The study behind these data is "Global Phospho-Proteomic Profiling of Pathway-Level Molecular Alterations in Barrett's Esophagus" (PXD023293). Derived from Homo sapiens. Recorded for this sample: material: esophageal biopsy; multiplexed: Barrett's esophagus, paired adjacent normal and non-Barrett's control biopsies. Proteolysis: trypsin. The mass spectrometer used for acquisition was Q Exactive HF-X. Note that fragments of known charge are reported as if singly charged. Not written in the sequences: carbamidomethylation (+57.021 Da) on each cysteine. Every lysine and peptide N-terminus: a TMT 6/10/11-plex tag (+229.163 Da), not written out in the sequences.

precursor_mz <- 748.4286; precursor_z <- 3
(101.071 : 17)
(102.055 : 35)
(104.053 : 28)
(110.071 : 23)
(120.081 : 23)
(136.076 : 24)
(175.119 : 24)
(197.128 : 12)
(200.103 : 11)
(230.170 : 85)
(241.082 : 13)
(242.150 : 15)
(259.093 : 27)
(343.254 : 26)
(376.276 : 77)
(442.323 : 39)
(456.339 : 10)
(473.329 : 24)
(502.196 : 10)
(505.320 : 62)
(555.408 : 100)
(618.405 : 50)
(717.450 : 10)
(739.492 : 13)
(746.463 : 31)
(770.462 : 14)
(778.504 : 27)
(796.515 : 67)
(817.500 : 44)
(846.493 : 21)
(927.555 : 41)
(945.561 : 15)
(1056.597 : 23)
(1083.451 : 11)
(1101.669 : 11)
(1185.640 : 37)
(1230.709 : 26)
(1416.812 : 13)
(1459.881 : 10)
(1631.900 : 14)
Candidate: LVLPSGMEELQAQLEK - confident, 99%
Theoretical neutral mass: 2242.2649 Da | Mass error: -0.4 ppm | Bond coverage: 14 of 15 | Protein: Polyunsaturated fatty acid lipoxygenase ALOX12 (ALOX12, P18054) | Measured neutral mass: 2242.264 Da | Order not shown by the fragments: P4-S5
Explained peaks:
  555.41 b3
  230.17 tag ion
  376.28 y1
  796.52 b6
  505.32 y2
  618.41 y3
  817.50 y5
  927.56 b7
  442.32 b2
  1185.64 b9
  102.06 immonium E
  746.46 y4
  104.05 immonium M
  259.09 int. EE
  778.50 b6-H2O
  343.25 b1
  1056.60 b8
  101.07 immonium Q
  945.56 y6
  242.15 int. LQ
  739.49 b5
  241.08 int. EE-H2O
  200.10 int. QA
  502.20 int. PSGME